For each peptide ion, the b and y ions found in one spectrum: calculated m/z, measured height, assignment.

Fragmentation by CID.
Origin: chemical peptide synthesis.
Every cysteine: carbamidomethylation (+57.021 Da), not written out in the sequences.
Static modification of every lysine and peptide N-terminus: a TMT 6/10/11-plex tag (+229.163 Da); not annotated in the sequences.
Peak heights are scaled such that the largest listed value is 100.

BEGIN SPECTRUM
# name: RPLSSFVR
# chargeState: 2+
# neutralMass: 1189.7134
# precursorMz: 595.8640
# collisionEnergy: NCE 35
m/z|Relative %|assignment
175.119|8.0|y(1)
274.187|1.0|y(2)
342.224|1.0|b(4)(2+)
385.740|3.0|b(5)(2+)
386.271|32.0|b(1)
421.256|2.0|y(3)
459.274|11.0|b(6)(2+)
508.288|19.0|y(4)
683.440|1.0|b(4)
708.404|1.0|y(6)
770.472|2.0|b(5)
805.457|100.0|y(7)
917.541|8.0|b(6)
1016.609|28.0|b(7)
END SPECTRUM

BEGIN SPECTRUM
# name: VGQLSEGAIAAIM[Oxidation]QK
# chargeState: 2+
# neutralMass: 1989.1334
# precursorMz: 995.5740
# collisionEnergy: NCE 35
m/z|Relative %|assignment
329.239|25.0|b(1)
376.276|25.0|y(1)
504.334|25.0|y(2)
514.319|50.0|b(3)
545.828|50.0|y(8)(2+)
627.403|50.0|b(4)
651.370|25.0|y(3)
714.435|25.0|b(5)
843.477|100.0|b(6)
900.499|25.0|b(7)
906.528|50.0|y(6)
971.536|75.0|b(8)
1084.620|100.0|b(9)
1147.671|50.0|y(9)
1155.657|75.0|b(10)
1226.694|50.0|b(11)
1339.778|75.0|b(12)
1363.745|25.0|y(11)
END SPECTRUM

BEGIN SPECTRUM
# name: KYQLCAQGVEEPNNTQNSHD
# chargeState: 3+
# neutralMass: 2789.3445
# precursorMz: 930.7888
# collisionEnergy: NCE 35
m/z|Relative %|assignment
358.136|2.0|y(3)
439.779|4.0|b(3)(2+)
472.179|3.0|y(4)
496.321|2.0|b(4)(2+)
513.715|2.0|y(9)(2+)
576.336|13.0|b(5)(2+)
587.428|2.0|b(1)
600.237|1.0|y(5)
611.855|13.0|b(6)(2+)
675.884|41.0|b(7)(2+)
701.285|5.0|y(6)
704.395|43.0|b(8)(2+)
720.803|1.0|y(13)(2+)
750.491|1.0|b(2)
753.929|49.0|b(9)(2+)
784.832|3.0|y(14)(2+)
815.328|6.0|y(7)
818.450|54.0|b(10)(2+)
820.351|2.0|y(15)(2+)
878.550|5.0|b(3)
882.971|100.0|b(11)(2+)
900.366|2.0|y(16)(2+)
988.519|7.0|b(13)(2+)
991.634|6.0|b(4)
1026.424|45.0|y(9)
1045.541|10.0|b(14)(2+)
1096.065|6.0|b(15)(2+)
1102.469|1.0|y(19)(2+)
1151.665|7.0|b(5)
1155.466|7.0|y(10)
1160.094|9.0|b(16)(2+)
1217.115|11.0|b(17)(2+)
1222.702|5.0|b(6)
1260.631|8.0|b(18)(2+)
1284.509|12.0|y(11)
1350.760|4.0|b(7)
1383.577|2.0|y(12)
1407.782|2.0|b(8)
1440.599|7.0|y(13)
1506.850|3.0|b(9)
1635.893|2.0|b(10)
1639.694|1.0|y(15)
1764.935|4.0|b(11)
END SPECTRUM

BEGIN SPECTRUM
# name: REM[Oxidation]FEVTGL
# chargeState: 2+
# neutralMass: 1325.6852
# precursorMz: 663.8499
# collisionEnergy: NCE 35
m/z|Relative %|assignment
290.171|13.0|y(3)
386.271|8.0|b(1)
389.239|4.0|y(4)
405.212|4.0|b(4)(2+)
469.734|68.0|b(5)(2+)
515.314|28.0|b(2)
518.282|4.0|y(5)
519.268|58.0|b(6)(2+)
569.792|100.0|b(7)(2+)
598.303|93.0|b(8)(2+)
809.418|2.0|b(4)
812.386|3.0|y(7)
938.460|14.0|b(5)
1037.529|32.0|b(6)
1138.576|5.0|b(7)
1195.598|2.0|b(8)
END SPECTRUM

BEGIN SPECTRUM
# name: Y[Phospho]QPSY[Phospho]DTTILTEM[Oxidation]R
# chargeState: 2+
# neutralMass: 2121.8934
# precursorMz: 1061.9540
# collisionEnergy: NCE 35
m/z|Relative %|assignment
322.154|2.0|y(2)
440.234|1.0|y(7)(2+)
451.197|6.0|y(3)
473.200|27.0|b(1)
490.758|11.0|y(8)(2+)
552.245|13.0|y(4)
601.258|73.0|b(2)
665.329|30.0|y(5)
669.786|3.0|y(10)(2+)
698.311|3.0|b(3)
713.302|2.0|y(11)(2+)
761.828|4.0|y(12)(2+)
778.413|8.0|y(6)
785.343|5.0|b(4)
825.858|2.0|y(13)(2+)
879.460|8.0|y(7)
980.508|100.0|y(8)
1028.373|30.0|b(5)
1095.535|10.0|y(9)
1143.400|53.0|b(6)
1244.448|3.0|b(7)
1338.565|3.0|y(10)
1345.495|3.0|b(8)
1425.597|4.0|y(11)
1458.579|25.0|b(9)
1522.650|30.0|y(12)
1571.663|22.0|b(10)
1650.708|3.0|y(13)
1801.754|4.0|b(12)
1948.789|3.0|b(13)
END SPECTRUM

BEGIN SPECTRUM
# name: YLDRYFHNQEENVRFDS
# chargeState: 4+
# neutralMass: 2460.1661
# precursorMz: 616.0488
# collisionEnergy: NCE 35
m/z|Relative %|assignment
368.145|1.1|y(3)
389.226|6.9|b(4)(2+)
393.234|3.4|b(1)
408.884|6.9|b(7)(3+)
446.898|57.5|b(8)(3+)
470.758|2.3|b(5)(2+)
489.584|100.0|b(9)(3+)
506.318|4.6|b(2)
524.246|35.6|y(4)
532.598|98.8|b(10)(3+)
544.292|28.7|b(6)(2+)
562.250|4.6|y(13)(3+)
575.612|73.6|b(11)(3+)
621.345|19.5|b(3)
623.315|10.3|y(5)
646.650|12.6|b(13)(3+)
669.843|57.5|b(8)(2+)
687.805|2.3|y(11)(2+)
698.683|11.5|b(14)(3+)
733.873|20.7|b(9)(2+)
737.358|40.2|y(6)
747.706|6.9|b(15)(3+)
761.339|4.6|y(12)(2+)
786.048|51.7|b(16)(3+)
798.394|14.9|b(10)(2+)
842.871|1.1|y(13)(2+)
862.915|6.9|b(11)(2+)
866.400|40.2|y(7)
919.937|8.0|b(12)(2+)
920.922|1.1|y(14)(2+)
969.471|1.1|b(13)(2+)
978.435|4.6|y(15)(2+)
995.443|27.6|y(8)
1087.577|2.3|b(6)
1123.501|3.4|y(9)
END SPECTRUM

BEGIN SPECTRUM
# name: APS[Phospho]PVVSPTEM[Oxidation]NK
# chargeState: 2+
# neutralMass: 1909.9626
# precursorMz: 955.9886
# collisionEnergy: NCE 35
m/z|Relative %|assignment
301.207|21.0|b(1)
376.276|35.0|y(1)
398.260|1.0|b(2)
482.752|2.0|y(6)(2+)
490.319|7.0|y(2)
526.268|2.0|y(7)(2+)
565.258|10.0|b(3)
575.802|1.0|y(8)(2+)
637.354|6.0|y(3)
673.863|2.0|y(10)(2+)
757.362|23.0|y(11)(2+)
761.380|9.0|b(5)
766.397|3.0|y(4)
805.889|18.0|y(12)(2+)
860.448|40.0|b(6)
867.444|4.0|y(5)
964.497|16.0|y(6)
1051.529|59.0|y(7)
1150.598|17.0|y(8)
1274.623|2.0|b(10)
1346.719|100.0|y(10)
1513.717|13.0|y(11)
1535.701|1.0|b(12)
1610.770|20.0|y(12)
END SPECTRUM

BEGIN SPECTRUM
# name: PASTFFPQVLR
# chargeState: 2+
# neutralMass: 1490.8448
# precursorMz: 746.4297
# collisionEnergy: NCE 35
m/z|Relative %|assignment
288.203|3.0|y(2)
327.223|2.0|b(1)
387.271|2.0|y(3)
398.260|17.0|b(2)
485.292|15.0|b(3)
515.330|2.0|y(4)
586.340|17.0|b(4)
612.383|33.0|y(5)
733.408|32.0|b(5)
759.451|20.0|y(6)
880.477|100.0|b(6)
906.520|25.0|y(7)
977.529|2.0|b(7)
1007.567|25.0|y(8)
1094.599|37.0|y(9)
1105.588|16.0|b(8)
1165.636|14.0|y(10)
1204.656|14.0|b(9)
1317.740|23.0|b(10)
END SPECTRUM